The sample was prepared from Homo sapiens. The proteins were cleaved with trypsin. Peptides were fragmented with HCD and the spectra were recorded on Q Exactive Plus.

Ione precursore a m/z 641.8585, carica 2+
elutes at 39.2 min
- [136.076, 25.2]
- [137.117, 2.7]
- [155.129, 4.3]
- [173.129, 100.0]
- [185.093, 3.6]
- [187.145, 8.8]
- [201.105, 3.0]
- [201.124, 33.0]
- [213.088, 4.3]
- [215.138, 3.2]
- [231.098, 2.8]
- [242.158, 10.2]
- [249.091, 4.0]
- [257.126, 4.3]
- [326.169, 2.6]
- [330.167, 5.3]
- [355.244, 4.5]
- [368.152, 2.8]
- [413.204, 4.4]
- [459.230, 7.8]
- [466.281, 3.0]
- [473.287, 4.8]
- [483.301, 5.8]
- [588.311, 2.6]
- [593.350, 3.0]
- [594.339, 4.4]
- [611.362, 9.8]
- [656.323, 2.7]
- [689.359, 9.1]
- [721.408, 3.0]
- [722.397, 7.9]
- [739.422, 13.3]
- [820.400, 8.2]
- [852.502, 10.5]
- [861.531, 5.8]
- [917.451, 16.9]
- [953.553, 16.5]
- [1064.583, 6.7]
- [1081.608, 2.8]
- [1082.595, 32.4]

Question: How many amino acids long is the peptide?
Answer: The peptide is 11 residues long.

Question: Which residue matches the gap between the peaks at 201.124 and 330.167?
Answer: Observed difference: 129.043. Matching residue: glutamate (E). Residue mass: 129.043.

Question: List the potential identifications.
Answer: TVETLQQQLSK[Label:13C(6)15N(2)]
Confidence in the match: high

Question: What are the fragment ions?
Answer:
137.12,y1-18
155.13,y1
173.13,a2
187.15,int. TL-28
201.12,b2
213.09,int. ET-18
215.14,int. TL
231.10,int. ET
242.16,y2
257.13,int. QQ
330.17,b3
355.24,y3
413.20,b4-18
466.28,y4-17
483.30,y4
593.35,y5-18
594.34,y5-17
611.36,y5
721.41,y6-18
722.40,y6-17
739.42,y6
852.50,y7
953.55,y8
1064.58,y9-18
1082.60,y9

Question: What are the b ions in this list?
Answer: b2 and b3.

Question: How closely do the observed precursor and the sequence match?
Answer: The expected m/z is 641.8583, making the error +0.4 ppm.

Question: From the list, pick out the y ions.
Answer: y1, y2, y3, y4, y5, y6, y7, y8 and y9.

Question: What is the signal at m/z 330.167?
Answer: Identity of m/z 330.167: b3 - the first 3 residues (TVE), charge 1+.